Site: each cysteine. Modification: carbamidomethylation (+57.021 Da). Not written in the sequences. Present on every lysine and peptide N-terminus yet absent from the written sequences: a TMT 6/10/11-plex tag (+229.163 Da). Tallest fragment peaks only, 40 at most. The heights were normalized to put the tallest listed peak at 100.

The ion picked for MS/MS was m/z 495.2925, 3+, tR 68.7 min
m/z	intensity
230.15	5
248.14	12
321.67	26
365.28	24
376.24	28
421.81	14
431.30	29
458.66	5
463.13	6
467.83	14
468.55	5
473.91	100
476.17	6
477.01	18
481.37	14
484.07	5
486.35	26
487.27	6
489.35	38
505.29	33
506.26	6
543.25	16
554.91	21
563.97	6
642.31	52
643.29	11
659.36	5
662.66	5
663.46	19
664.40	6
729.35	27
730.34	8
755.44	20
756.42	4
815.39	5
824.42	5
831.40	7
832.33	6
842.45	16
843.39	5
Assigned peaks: 376.24 y1+ +K; 505.29 y2+ +E; 729.35 y4+ +SH; 365.28 y4++; 563.97 y8++; 543.25 b3+ +QGQ; 755.44 b5+ +VI; 481.37 b7-H2O++; 321.67 b4++ or y3++; 421.81 y5++ or b6++; 554.91 b8++ or y8-H2O++; 642.31 y3+ or b4+; 842.45 y5+ or b6+; 489.35 p-H2O+++; 506.26 y2+ M+1; 730.34 y4+ M+1; 756.42 b5+ M+1
Putative IDs:
1) QGQVISHEK, confident, 99%
Elemental formula: C59[13C]8H112N16[15N]2O19
Error: -0.2 ppm
Share of listed intensity explained: 53%
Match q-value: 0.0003
Protein match: Melanoma inhibitory activity protein 2 (Mia2, A0A8I5ZSK4)
Protein positions: 1054-1062
Measured neutral mass: 1482.856 Da
Order taken from the database: G2-Q3, V4-I5, S6-H7

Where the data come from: In terms of species, the sample is from Rattus norvegicus. Peptides were generated by digestion with trypsin. The measurements used Orbitrap Fusion Lumos as the mass spectrometer and CID for fragmentation. Fragment masses are of low resolution, good to about 0.5 m/z.